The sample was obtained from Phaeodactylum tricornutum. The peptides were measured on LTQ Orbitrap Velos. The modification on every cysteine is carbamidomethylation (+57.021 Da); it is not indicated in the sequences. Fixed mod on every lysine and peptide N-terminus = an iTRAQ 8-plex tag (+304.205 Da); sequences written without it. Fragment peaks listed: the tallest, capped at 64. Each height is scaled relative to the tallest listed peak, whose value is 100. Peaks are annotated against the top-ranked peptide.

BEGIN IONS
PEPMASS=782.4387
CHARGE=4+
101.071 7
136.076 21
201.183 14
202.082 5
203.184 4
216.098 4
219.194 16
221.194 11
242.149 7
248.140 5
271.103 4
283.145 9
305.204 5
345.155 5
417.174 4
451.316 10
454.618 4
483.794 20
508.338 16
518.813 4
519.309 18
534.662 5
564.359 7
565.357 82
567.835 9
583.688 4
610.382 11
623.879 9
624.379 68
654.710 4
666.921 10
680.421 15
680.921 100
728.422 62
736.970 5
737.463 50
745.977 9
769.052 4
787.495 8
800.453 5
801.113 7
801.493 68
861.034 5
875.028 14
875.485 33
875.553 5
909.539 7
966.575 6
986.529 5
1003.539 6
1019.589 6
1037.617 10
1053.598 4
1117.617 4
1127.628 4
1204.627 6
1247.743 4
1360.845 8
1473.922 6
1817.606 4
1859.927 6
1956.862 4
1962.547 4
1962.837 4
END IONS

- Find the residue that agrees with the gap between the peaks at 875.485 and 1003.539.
  They sit 128.054 apart, and that matches glutamine (Q) (residue mass 128.059).

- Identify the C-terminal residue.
  Lysine (K).

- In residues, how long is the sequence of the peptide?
  Residue count: 21.

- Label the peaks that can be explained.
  {"451.316": "y1", "508.338": "y2", "565.357": "y3", "728.422": "y4", "875.485": "y5", "1003.539": "y6", "1204.627": "y9", "966.575": "b3", "483.794": "b3 2+", "1037.617": "b4", "519.309": "b4 2+", "567.835": "b5 2+", "1247.743": "b6", "624.379": "b6 2+", "1360.845": "b7", "680.921": "b7 2+", "1473.922": "b8", "737.463": "b8 2+", "801.493": "b9 2+", "875.028": "b10 2+", "986.529": "y6-NH3", "1019.589": "b4-H2O", "909.539": "b11-H2O 2+", "1053.598": "b15-H2O 2+", "202.082": "int SGG", "216.098": "int SQ", "242.149": "int IQ", "101.071": "imm. Q", "136.076": "imm. Y"}

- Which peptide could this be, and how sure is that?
  1) KNDAPIIIQFSSGGSQFYGGK | 99%

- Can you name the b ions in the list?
  b3, b4, b5, b6, b7, b8, b9 and b10.